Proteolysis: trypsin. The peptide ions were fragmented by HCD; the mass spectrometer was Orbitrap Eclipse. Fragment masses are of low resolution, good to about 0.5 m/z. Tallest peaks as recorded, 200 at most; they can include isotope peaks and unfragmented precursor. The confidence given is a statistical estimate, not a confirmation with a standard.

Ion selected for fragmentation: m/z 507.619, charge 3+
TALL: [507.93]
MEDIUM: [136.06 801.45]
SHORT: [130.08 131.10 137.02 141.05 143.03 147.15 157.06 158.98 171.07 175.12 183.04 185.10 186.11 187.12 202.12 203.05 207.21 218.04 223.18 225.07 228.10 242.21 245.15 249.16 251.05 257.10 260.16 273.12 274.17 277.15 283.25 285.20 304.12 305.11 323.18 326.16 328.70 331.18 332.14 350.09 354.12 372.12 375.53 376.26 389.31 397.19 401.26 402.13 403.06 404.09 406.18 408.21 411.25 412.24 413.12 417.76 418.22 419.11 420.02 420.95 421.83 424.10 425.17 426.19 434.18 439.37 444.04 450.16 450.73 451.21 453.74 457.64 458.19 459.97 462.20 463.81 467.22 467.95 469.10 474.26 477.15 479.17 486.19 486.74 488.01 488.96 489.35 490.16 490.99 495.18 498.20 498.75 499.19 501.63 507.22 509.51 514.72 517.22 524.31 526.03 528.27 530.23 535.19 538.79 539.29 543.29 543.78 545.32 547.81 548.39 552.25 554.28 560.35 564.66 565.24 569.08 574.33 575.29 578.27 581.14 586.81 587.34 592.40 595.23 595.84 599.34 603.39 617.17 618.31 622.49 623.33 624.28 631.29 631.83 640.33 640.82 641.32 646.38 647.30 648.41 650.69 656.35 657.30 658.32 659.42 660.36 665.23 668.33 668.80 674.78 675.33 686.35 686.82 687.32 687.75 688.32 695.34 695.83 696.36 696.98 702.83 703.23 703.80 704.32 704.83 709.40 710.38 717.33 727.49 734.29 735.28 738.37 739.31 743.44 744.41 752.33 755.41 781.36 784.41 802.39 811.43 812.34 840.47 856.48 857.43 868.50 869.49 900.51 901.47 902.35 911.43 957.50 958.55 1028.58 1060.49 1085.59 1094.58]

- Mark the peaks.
  y1 +K = 147.15 | y2 +A = 218.04 | y3 +L = 331.18 | y6 +PLD = 656.35 | y7 +S = 743.44 | y8 +I = 856.48 | y9 +T = 957.50 | y10 +H = 1094.58 | y10^2 = 547.81 | y12^2 +GQ = 640.33 | y13^2 +Q = 704.32 | b2 +IQ = 242.21 | b11-H2O^2 = 586.81 | y13-NH3^2 or y13-H2O^2 = 695.83 | y6 13C = 657.30 | y7 13C = 744.41 | y8 13C = 857.43 | y9 13C = 958.55

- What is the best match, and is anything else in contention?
  IQGQHTISPLDLAK
Match confidence: high, 99%
Not ruled out: none in contention

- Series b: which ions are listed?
  b2.

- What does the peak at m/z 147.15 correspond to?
  m/z: 147.15 | Ion: y1 | Description: the last residue (K), charge 1+

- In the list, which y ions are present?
  y1, y2, y3, y6, y7, y8, y9, y10, y12 and y13.